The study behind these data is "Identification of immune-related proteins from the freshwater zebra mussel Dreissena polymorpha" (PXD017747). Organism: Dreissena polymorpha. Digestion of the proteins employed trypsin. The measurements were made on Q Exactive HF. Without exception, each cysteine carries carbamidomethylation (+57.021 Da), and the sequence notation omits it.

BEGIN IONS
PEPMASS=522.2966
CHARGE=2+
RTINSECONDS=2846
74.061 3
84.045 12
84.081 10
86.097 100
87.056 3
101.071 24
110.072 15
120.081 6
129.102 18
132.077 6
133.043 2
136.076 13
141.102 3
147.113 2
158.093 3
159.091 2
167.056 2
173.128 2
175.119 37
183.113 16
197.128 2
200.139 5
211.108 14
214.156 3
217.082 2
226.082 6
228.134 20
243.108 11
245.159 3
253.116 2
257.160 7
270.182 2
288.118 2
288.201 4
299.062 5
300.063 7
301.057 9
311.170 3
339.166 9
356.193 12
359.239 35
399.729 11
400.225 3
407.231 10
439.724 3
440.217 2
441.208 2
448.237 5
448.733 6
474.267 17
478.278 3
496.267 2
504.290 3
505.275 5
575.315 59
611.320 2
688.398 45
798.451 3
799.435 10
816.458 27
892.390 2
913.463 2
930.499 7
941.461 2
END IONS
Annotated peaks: 175.12: y1 +R; 288.20: y2 +I; 359.24: y3 +A; 474.27: y4 +D; 575.32: y5 +T; 688.40: y6 +L; 816.46: y7 +Q; 930.50: y8 +N; 228.13: b2 +LN; 356.19: b3 +Q; 158.09: y1-NH3; 798.45: y7-H2O; 799.44: y7-NH3; 399.73: y7-H2O++; 211.11: b2-NH3; 339.17: b3-NH3; 200.14: a2; 217.08: int. TD; 243.11: int. NQ; 288.12: int. TDA; 74.06: immonium T; 84.05: immonium Q-NH3; 86.10: immonium L/I; 87.06: immonium N; 101.07: immonium Q
Match: LNQLTDAIR [99%]
Elemental formula: C44H78N14O15; Mass error: +1.5 ppm; Bonds covered: 8 of 8; Measured neutral mass: 1042.579 Da